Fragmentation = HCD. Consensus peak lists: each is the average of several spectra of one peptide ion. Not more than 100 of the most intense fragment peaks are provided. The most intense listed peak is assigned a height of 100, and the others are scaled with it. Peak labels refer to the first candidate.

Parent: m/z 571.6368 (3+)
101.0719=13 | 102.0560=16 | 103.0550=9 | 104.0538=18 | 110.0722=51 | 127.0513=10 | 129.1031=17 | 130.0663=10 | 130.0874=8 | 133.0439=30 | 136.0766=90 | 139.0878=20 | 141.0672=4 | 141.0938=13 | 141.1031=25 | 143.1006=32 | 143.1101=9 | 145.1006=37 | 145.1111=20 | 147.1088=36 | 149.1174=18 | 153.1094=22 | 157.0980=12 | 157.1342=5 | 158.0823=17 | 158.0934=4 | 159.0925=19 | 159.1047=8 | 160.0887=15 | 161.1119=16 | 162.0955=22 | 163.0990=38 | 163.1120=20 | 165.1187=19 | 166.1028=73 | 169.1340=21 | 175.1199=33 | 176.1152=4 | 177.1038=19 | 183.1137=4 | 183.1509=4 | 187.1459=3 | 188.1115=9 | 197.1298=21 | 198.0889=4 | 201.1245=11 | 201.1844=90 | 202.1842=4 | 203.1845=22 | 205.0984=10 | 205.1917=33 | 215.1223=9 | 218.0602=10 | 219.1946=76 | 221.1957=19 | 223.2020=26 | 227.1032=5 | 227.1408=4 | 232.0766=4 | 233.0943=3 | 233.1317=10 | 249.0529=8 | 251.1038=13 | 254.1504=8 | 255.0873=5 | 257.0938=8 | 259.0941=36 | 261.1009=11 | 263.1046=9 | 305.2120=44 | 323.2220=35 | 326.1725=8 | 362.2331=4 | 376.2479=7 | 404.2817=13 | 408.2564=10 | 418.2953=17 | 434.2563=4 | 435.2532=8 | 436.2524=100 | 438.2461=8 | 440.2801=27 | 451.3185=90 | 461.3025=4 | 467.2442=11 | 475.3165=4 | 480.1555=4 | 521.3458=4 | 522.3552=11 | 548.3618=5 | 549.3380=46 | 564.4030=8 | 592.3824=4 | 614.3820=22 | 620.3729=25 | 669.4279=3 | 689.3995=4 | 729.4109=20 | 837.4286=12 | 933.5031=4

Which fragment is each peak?
immonium M: 104.0538
immonium C(cam): 133.0439
immonium Y: 136.0766
cleaved tag: 305.2120
a1: 408.2564
b1: 436.2524
y1: 451.3185
int. C(cam)GFD: 480.1555
a2: 521.3458
b2: 549.3380
a3: 592.3824
y2: 614.3820
b3: 620.3729
y3: 729.4109
b5: 837.4286
y5: 933.5031

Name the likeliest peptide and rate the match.
(itraq8)-MIAC(cam)GFDYK(itraq8)
Estimated confidence: almost certain, 99%
Competing matches: none found

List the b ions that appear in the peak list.
b1, b2, b3 and b5.